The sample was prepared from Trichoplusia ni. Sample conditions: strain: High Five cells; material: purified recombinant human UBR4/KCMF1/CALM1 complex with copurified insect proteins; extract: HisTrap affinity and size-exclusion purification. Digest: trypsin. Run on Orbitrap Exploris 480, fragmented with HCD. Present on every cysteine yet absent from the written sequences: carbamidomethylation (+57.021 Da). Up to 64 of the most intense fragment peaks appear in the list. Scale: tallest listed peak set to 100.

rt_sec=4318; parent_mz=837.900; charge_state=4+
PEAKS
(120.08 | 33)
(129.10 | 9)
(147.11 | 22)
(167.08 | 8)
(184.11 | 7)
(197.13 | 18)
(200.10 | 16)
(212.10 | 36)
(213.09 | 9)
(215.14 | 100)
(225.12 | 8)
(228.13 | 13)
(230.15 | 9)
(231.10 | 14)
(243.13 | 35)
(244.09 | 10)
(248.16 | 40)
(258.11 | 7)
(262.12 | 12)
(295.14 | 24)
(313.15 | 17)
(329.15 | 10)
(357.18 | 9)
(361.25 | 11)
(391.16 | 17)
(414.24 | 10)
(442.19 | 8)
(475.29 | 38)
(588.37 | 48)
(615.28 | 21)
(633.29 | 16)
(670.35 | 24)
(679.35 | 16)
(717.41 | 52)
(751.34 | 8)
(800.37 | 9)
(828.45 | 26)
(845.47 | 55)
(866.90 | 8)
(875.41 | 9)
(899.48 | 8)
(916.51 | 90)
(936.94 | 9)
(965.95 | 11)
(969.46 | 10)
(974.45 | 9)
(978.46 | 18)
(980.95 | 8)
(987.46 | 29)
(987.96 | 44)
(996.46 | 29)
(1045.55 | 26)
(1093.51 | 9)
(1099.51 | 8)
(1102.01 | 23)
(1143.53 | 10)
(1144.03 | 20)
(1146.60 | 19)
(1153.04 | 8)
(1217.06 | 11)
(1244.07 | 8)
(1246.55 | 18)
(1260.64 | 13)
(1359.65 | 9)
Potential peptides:
1. EIFNEIEQRDKEEETTPNTEAQEINITK | 0.90
Molecular formula: C141H226N38O56
Calculated mass: 3347.6005 Da
Cleavages seen: 15 of 27
Source protein: Uncharacterized protein LOC113494676 isoform X1 (LOC113494676, A0A7E5VKP1)
Position in protein: 916-943
Taxon: Trichoplusia ni
Peak assignments:
m/z 215.14: a(2)
m/z 916.51: y(8)
m/z 845.47: y(7)
m/z 717.41: y(6)
m/z 588.37: y(5)
m/z 987.96: b(16)-NH3(2+)
m/z 248.16: y(2)
m/z 475.29: y(4)
m/z 212.10: internal PN
m/z 243.13: b(2)
m/z 120.08: immonium F
m/z 987.46: b(16)-H2O(2+)
m/z 996.46: b(16)(2+)
m/z 1045.55: y(9)
m/z 828.45: y(7)-NH3
m/z 670.35: y(12)-H2O(2+)
m/z 295.14: internal TPN-H2O
m/z 1102.01: b(18)(2+)
m/z 147.11: y(1)
m/z 615.28: b(5)-H2O
m/z 1144.03: b(19)-NH3(2+)
m/z 1146.60: y(10)
m/z 391.16: internal FNE
m/z 313.15: internal TPN
m/z 679.35: y(12)(2+)
m/z 633.29: b(5)
m/z 200.10: internal AQ
m/z 231.10: internal ET
m/z 228.13: internal IN
m/z 1260.64: y(11)
m/z 262.12: internal FN
m/z 1217.06: b(20)(2+)
m/z 361.25: y(3)
m/z 329.15: internal EAQ
m/z 1143.53: b(19)-H2O(2+)
m/z 244.09: internal NE
m/z 414.24: y(7)-H2O(2+)
m/z 213.09: internal ET-H2O
m/z 129.10: y(1)-H2O
m/z 230.15: y(2)-H2O
m/z 357.18: internal NEI
m/z 875.41: b(7)
m/z 936.94: b(15)-H2O(2+)
m/z 899.48: y(8)-NH3
m/z 1244.07: b(21)-NH3(2+)
m/z 442.19: internal PNTE
m/z 225.12: b(2)-H2O
m/z 258.11: internal EQ
m/z 184.11: internal PN-CO